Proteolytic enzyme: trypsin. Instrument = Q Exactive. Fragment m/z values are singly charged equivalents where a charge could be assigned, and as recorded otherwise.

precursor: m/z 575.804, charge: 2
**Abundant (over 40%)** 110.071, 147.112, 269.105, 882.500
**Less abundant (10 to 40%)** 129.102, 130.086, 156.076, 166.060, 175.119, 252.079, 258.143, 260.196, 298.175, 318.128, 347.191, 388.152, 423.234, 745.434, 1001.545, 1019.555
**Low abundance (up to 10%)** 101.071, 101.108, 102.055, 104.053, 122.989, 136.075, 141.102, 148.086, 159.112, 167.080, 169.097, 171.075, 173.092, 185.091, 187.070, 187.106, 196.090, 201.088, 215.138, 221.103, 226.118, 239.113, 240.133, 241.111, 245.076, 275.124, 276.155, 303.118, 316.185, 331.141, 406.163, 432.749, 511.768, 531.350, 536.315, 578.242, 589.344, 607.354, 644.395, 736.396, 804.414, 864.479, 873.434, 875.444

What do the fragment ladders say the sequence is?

The precursor at m/z 575.804 with charge 2+ has a neutral mass of 1149.593 Da.

For the y series, read from the C-terminus and start from water plus a proton (19.018):
y1 147.112: +128.094 = K
y2 276.155: +129.043 = E
y3 347.191: +71.036 = A
y? 644.395: +297.204 = an unread stretch
y? 745.434: +101.039 = T
y? 882.500: +137.066 = H
y? 1019.555: +137.055 = H
The whole peptide (MH+) lies 131.05 above the last y ion, matching M

From the N-terminus, the b series, with one proton (1.007) as its origin:
b2 269.105: +268.098 = a gap that could be H + M
b3 406.163: +137.058 = H
b5 578.242: +172.079 = a gap that could be A + T
b7 804.414: +226.172 = perhaps L/I + L/I
b8 875.444: +71.030 = A
The whole peptide (MH+ - H2O) lies 257.15 above the last b ion, matching a gap that could be E + K, or R + T

Between the cleavages of b 578.242 and y 644.395, by the precursor mass: 71.03 = A

Together the steps give MHHTA<gap 226.172>AEK, with each open stretch written as its mass.

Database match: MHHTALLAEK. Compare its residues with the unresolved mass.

226.172 Da is LL, whose residues add up to 226.168.
Calculated mass 1149.596 Da; observed 1149.593 Da.

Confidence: 0.99
Annotation: 269.105 -> b2, 110.071 -> imm H, 882.500 -> y8, 147.112 -> y1, 129.102 -> y1-H2O, 130.086 -> y1-NH3, 258.143 -> y2-H2O, 1019.555 -> y9, 745.434 -> y7, 423.234 -> HTAL internal, 388.152 -> b3-H2O, 1001.545 -> y9-H2O, 347.191 -> y3, 276.155 -> y2, 221.103 -> HT-H2O internal, 241.111 -> a2, 432.749 -> y8-H2O++, 239.113 -> HT internal, 406.163 -> b3, 275.124 -> HH internal, 644.395 -> y6, 104.053 -> imm M, 102.055 -> imm E, 101.108 -> imm K, 173.092 -> TA internal, 875.444 -> b8, 804.414 -> b7, 201.088 -> AE internal, 578.242 -> b5